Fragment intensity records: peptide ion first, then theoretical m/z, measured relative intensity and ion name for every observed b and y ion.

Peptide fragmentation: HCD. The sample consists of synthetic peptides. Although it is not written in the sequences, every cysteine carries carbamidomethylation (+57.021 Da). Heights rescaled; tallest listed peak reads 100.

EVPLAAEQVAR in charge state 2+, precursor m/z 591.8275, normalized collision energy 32
175.119;5% = y1
229.118;7% = b2
246.156;3% = y2
326.171;2% = b3
345.224;3% = y3
429.246;2% = y8++
473.283;9% = y4
477.772;84% = y9++
602.326;16% = y5
673.363;38% = y6
744.400;100% = y7
857.484;29% = y8
937.499;1% = b9
954.537;48% = y9

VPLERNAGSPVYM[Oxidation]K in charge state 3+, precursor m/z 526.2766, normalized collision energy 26
147.113;2% = y1
197.128;10% = b2
294.148;2% = y2
327.170;24% = y5++
370.686;2% = y6++
457.212;7% = y3
462.749;5% = b9++
511.275;5% = b10++
556.280;2% = y4
560.809;2% = b11++
569.787;5% = y10++
634.309;22% = y11++
653.333;22% = y5
690.851;71% = y12++
739.377;100% = y13++
740.365;27% = y6
797.386;5% = y7
924.490;7% = b9
1021.543;2% = b10

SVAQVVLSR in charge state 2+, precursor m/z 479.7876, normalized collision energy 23
175.119;3% = y1
187.108;57% = b2
258.145;17% = b3
262.151;12% = y2
351.219;7% = y6++
375.235;19% = y3
386.203;15% = b4
386.737;39% = y7++
436.272;3% = y8++
474.303;55% = y4
485.272;13% = b5
573.372;59% = y5
584.340;5% = b6
697.424;2% = b7
701.430;33% = y6
772.468;100% = y7

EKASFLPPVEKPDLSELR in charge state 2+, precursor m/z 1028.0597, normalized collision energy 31
175.119;3% = y1
258.145;5% = b2
288.203;5% = y2
329.182;3% = b3
416.214;1% = b4
504.278;1% = y4
563.282;3% = b5
617.362;12% = y5
641.854;4% = y11++
676.366;14% = b6
690.380;39% = y12++
746.922;1% = y13++
773.419;2% = b7
829.441;10% = y7
863.972;1% = y15++
899.491;1% = y16++
957.536;8% = y8
1086.579;3% = y9
1185.647;1% = y10
1226.678;1% = b11
1282.700;14% = y11
1379.753;100% = y12
1438.758;1% = b13
1492.837;7% = y13
1639.905;2% = y14
1726.937;2% = y15

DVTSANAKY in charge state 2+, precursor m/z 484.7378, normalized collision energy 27
182.081;8% = y1
215.103;45% = b2
310.176;10% = y2
316.150;9% = b3
377.690;14% = y7++
381.213;5% = y3
495.256;7% = y4
566.293;15% = y5
653.325;29% = y6
659.299;2% = b7
754.373;100% = y7

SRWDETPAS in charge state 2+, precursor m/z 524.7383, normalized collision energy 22
106.050;10% = y1
244.140;2% = b2
274.140;62% = y3
375.187;4% = y4
388.172;4% = b6++
436.698;24% = b7++
472.217;31% = b8++
545.247;2% = b4
674.289;9% = b5
775.337;100% = b6
943.427;19% = b8

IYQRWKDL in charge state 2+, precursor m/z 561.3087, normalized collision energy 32
132.102;10% = y1
247.129;18% = y2
277.155;18% = b2
375.224;9% = y3
405.213;3% = b3
423.235;4% = y6++
438.248;9% = b6++
495.761;50% = b7++
504.767;71% = y7++
561.303;100% = y4
717.404;21% = y5
747.394;13% = b5
845.463;82% = y6
875.489;31% = b6
990.516;16% = b7
1008.526;98% = y7

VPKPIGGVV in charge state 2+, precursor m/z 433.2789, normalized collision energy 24
118.086;31% = y1
197.128;6% = b2
217.155;5% = y2
325.205;6% = b7++
331.198;1% = y4
374.739;23% = b8++
383.745;100% = y8++
535.360;4% = b5
541.334;7% = y6
592.382;2% = b6
649.403;33% = b7
669.429;14% = y7
748.472;48% = b8
766.482;34% = y8

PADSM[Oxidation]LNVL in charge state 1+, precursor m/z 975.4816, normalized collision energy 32
169.097;8% = b2
231.170;2% = y2
284.124;71% = b3
345.213;2% = y3
371.156;47% = b4
458.297;2% = y4
518.192;89% = b5
631.276;91% = b6
745.319;100% = b7
844.387;62% = b8

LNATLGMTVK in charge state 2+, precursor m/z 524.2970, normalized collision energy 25
147.113;7% = y1
228.134;76% = b2
246.181;3% = y2
299.171;22% = b3
347.229;6% = y3
400.219;8% = b4
410.733;1% = y8++
467.755;4% = y9++
478.269;8% = y4
513.303;4% = b5
535.291;51% = y5
648.375;60% = y6
749.423;53% = y7
820.460;100% = y8
934.503;30% = y9

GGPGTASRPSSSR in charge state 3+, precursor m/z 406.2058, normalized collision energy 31
115.050;3% = b2
175.119;2% = y1
212.103;2% = b3
267.138;1% = y5++
269.124;1% = b4
388.704;6% = y7++
424.223;19% = y8++
474.746;29% = y9++
503.257;100% = y10++
533.268;7% = y5
551.784;14% = y11++

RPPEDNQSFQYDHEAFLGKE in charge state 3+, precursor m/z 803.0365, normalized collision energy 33
148.060;13% = y1
254.161;15% = b2
276.155;28% = y2
298.145;4% = b5++
333.177;33% = y3
355.167;10% = b6++
419.196;9% = b7++
446.261;10% = y4
462.712;11% = b8++
465.738;5% = y8++
480.257;11% = b4
536.246;3% = b9++
593.329;8% = y5
595.283;41% = b5
664.366;9% = y6
681.807;3% = b11++
709.326;19% = b6
739.321;2% = b12++
793.409;6% = y7
807.850;41% = b13++
837.385;20% = b7
872.372;98% = b14++
907.890;100% = b15++
924.417;31% = b8
930.468;10% = y8
981.424;34% = b16++
1037.966;8% = b17++
1045.495;7% = y9
1066.477;9% = b18++
1071.485;21% = b9
1199.544;14% = b10
1208.558;8% = y10
1336.617;4% = y11
1362.607;8% = b11
1477.634;29% = b12